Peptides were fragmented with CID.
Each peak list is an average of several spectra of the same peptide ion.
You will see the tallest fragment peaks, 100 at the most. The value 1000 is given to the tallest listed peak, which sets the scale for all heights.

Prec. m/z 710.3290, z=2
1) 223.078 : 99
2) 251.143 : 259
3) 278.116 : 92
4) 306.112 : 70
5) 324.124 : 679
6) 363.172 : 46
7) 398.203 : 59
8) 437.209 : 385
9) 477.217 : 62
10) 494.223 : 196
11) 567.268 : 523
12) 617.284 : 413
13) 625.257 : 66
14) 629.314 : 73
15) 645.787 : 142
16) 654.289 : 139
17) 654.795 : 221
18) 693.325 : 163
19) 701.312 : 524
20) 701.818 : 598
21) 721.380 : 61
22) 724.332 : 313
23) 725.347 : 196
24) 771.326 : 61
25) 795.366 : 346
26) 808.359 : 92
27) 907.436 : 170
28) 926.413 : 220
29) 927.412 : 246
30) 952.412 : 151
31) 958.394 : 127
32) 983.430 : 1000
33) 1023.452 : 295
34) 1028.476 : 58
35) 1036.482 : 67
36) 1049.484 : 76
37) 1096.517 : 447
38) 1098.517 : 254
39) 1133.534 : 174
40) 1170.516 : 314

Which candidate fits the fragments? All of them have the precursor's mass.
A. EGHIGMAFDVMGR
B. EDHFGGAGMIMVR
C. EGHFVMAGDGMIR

It's A: EGHIGMAFDVMGR.

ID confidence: 0.99
Peaks accounted for: 251.143 = HI internal, 306.112 = b3-H2O, 324.124 = b3, 363.172 = y3, 437.209 = b4, 494.223 = b5, 617.284 = y11++, 625.257 = b6, 645.787 = y12++, 701.312 = precursor-H2O++, 701.818 = precursor-NH3++, 724.332 = y6, 725.347 = y6 isotope, 795.366 = y7, 926.413 = y8, 927.412 = y8 isotope, 958.394 = b9, 983.430 = y9, 1096.517 = y10, 1170.516 = b11-H2O